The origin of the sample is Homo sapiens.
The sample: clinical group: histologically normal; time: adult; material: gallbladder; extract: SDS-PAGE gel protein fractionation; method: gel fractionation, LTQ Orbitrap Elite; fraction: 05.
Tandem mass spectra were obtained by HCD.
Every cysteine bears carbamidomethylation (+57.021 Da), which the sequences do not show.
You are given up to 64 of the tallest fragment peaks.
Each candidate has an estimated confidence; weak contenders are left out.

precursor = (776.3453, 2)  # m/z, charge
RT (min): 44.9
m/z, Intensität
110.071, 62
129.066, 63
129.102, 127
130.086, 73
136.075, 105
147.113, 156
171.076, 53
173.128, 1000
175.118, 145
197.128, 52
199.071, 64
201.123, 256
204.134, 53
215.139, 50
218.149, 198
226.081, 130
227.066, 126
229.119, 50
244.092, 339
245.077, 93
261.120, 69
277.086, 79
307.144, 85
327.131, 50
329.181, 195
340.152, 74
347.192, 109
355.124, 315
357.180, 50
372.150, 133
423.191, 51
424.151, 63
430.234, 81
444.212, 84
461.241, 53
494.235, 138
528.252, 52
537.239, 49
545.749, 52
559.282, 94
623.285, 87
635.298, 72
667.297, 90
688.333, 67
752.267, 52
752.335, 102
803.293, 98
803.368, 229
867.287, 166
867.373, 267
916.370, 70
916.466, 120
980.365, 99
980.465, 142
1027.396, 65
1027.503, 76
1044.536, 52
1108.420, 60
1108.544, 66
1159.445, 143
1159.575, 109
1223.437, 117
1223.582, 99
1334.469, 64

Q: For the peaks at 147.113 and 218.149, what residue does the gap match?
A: Taking the difference yields 71.036, in agreement with alanine (A), residue mass 71.037.

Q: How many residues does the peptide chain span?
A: It has 13 residues.

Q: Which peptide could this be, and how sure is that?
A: SLQDQLDEEM(+15.99)EAK
Match probability: 99%

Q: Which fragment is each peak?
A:
y1+ 147.113
y2+ 218.149
y3+ 347.192
b2+ 201.123
b3+ 329.181
b4+ 444.212
y1-H2O+ 129.102
y1-NH3+ 130.086
a2+ 173.128
int QDQ 372.150

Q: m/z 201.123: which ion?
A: m/z 201.123 = b2+; the first 2 residues (SL), charge 1+.

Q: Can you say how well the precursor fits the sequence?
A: The m/z should be 776.3458 in theory, so the error is -0.6 ppm.